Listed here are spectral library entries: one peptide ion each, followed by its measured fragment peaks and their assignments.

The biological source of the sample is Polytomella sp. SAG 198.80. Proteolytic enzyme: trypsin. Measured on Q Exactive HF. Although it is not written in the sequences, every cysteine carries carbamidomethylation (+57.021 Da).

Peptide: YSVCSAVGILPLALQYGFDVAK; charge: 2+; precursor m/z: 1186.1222
282.181 2 internal PLA
301.096 2 internal CSA-H2O
319.107 3 internal CSA
332.160 2 b3-H2O+
395.266 3 internal LPLA
398.161 2
413.238 5
418.177 4
432.244 2 y4+
469.185 4
472.214 2
481.240 2
487.194 6
490.245 3
523.324 5 internal PLALQ
526.325 3
554.302 6
556.253 2
561.321 3
579.313 3 y5+
586.266 3
588.276 3
597.359 2
604.274 2
632.247 2
632.358 3
636.330 8 y6+
643.286 2
650.259 2 b6-H2O+
657.309 2
666.333 2
686.383 3 internal PLALQY
737.431 2
744.390 9
788.336 2
795.386 2
799.396 19 y7+
806.337 5
842.496 36
880.444 2
888.468 7
890.473 4
896.443 2
909.438 8 y8-H2O+
919.432 5 b9-H2O+
927.454 9 y8+
937.441 4 b9+
941.557 6
1003.532 3
1005.501 12
1040.533 14 y9+
1049.517 5
1076.551 3
1104.566 2
1111.574 8 y10+
1130.638 7
1224.632 3
1243.683 11
1321.712 100 y12+
1330.638 7
1434.799 44 y13+
1439.800 23
1604.898 61 y15+
1703.952 16 y16+
Conf.: 99%

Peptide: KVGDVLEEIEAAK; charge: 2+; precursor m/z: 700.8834
129.102 11 y1-H2O+
147.112 3 y1+
175.118 3
183.148 3
214.118 2
218.149 4 y2+
226.082 3
244.092 6
272.124 2 internal VGD
289.186 6 y3+
297.154 3
325.149 3
354.142 5
372.175 4 internal LEE
385.208 2 internal GDVL
400.218 6 b4+
418.228 8 y4+
462.267 3
467.224 2
484.271 3
486.195 2
496.236 2
499.283 4 b5+
514.250 4
531.310 8 y5+
572.257 2
574.327 8
586.267 2
593.302 6
595.309 3
601.222 6
612.359 4
625.276 4
643.289 13
660.357 11 y6+
687.411 12
691.371 5
741.383 23
756.375 5
762.403 11
771.382 3 y7-H2O+
789.399 13 y7+
818.446 7
828.407 75
833.443 27
852.437 6 b8-H2O+
870.454 28 b8+
885.422 9
902.481 28 y8+
915.503 16
932.509 29
941.484 27
972.523 28
983.536 24 b9+
1001.548 14 y9+
1018.373 29
1038.510 12
1045.587 21
1055.531 55
1066.500 7
1112.579 15 b10+
1154.595 22
1173.595 100 y11+
1272.662 40 y12+
Conf.: 99%

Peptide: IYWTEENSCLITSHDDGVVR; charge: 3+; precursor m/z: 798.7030
136.075 1 Imm-Y
138.055 1
159.091 2 Imm-W
175.118 1 y1+
249.159 3 a2+
277.154 1 b2+
405.141 1
430.276 4 y4+
508.236 1
545.303 4 y5+
557.320 2
621.316 3
660.329 4 y6+
672.341 2
730.353 1
736.343 4
756.442 2
782.443 5
786.872 4 y14++
800.459 100
812.362 3
842.385 2 y15-H2O++
849.427 6
851.379 2
856.464 3
884.415 12 y8+
904.474 3
920.459 4
943.496 7
966.443 6 y17++
985.465 33 y9+
1007.496 8
1058.520 11
1098.546 18 y10+
1122.514 7
1125.484 5
1129.556 8
1143.592 7
1193.556 8
1211.632 12 y11+
1315.624 17
1371.667 10 y12+
1379.620 12
Conf.: 99%

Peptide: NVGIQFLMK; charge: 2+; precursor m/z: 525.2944
120.081 9 Imm-F
127.087 4
129.102 9 y1-H2O+
130.086 3 y1-NH3+
136.076 6
140.143 3
141.102 7
143.118 3
147.113 6 y1+
157.134 3
171.113 3
173.129 5
175.119 9
186.124 39 a2+
197.128 6
201.123 4
211.144 3
212.103 3
214.118 11 b2+
233.163 3
242.149 3
253.227 10
255.145 4
261.159 3
276.133 3
278.153 8 y2+
299.172 27 internal GIQ
312.155 83
372.193 5
389.222 15
391.237 11 y3+
397.245 11
401.216 4
403.270 3
408.222 7
411.220 5
418.243 5
425.235 6
429.213 5
430.278 3
446.240 28 internal GIQF
478.228 4
514.302 5
531.328 8
538.308 22 y4+
548.272 4
553.370 7
555.290 5
559.324 12
564.310 7
630.359 5
648.349 19
666.363 23 y5+
679.343 15
708.358 6
750.373 25
754.380 14
779.445 10 y6+
836.469 100 y7+
841.415 28
847.427 28
850.549 11
938.473 14
945.517 20
Conf.: 99%

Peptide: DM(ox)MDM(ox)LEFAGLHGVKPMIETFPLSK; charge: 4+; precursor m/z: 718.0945
120.081 8 Imm-F
129.102 6 y1-H2O+
171.076 5
182.044 23
199.071 7 b2-CH4SO+
201.116 4
234.145 10 y2+
246.042 9
263.069 30 b2+
298.175 5 internal PLS
376.152 4 internal DM(ox)L
390.175 4
394.109 12 b3+
422.248 4 internal HGVK
426.271 4 y4-H2O+
444.281 54 y4+
461.267 6
528.624 9 y14+++
536.297 4
558.303 4
574.349 8
581.810 11 y10++
585.319 5 y16+++
591.346 18 y5+
599.299 4
619.311 4
645.386 13
653.327 12
655.322 5
658.347 7
663.380 4
666.335 6
676.360 6
682.358 16
685.351 8
687.373 6
692.396 26 y6+
701.353 12
706.881 5
712.337 5
727.335 5
729.864 5
744.463 10
756.897 8
792.427 43 y14++
801.432 8
810.437 15
821.441 55 y7+
824.444 26
847.431 15
875.459 21
877.476 21 y16++
904.456 15
912.995 27 y17++
924.497 9
934.509 34 y8+
986.535 57 y18++
997.522 13
1029.595 37
1051.051 77 y19++
1107.587 64 y20++
1140.592 17
1162.610 100 y10+
1381.721 32
Conf.: 85%
Lower-ranked matches: DM(ox)M(ox)DMLEFAGLHGVKPMIETFPLSK (confidence 10%)

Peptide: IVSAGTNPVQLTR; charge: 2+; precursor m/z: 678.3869
129.103 2
147.113 1
175.119 1 y1+
185.165 5 a2+
213.160 2 b2+
245.129 1
246.128 2
300.194 1 b3+
357.218 1 y6++
363.187 1
372.225 2 y3-NH3+
389.251 1 y3+
434.225 2
462.199 1
478.234 1
517.312 2 y4+
548.295 1
577.265 1
581.296 2
605.367 7
616.370 1 y5+
660.340 5
692.332 2
696.384 1
713.432 34 y6+
755.398 1
767.900 1
773.393 2
775.330 4
779.348 4
793.338 7
807.367 1
810.431 3
824.382 6
827.473 13 y7+
835.387 1
845.404 2
862.453 2
878.405 2
895.414 10
897.434 4
923.465 4
928.519 10 y8+
967.505 6
985.545 34 y9+
1001.464 2
1016.487 3
1038.465 3
1056.580 21 y10+
1080.495 3
1095.565 5
1125.591 9 y11-H2O+
1143.612 100 y11+
1242.686 5 y12+
Conf.: 99%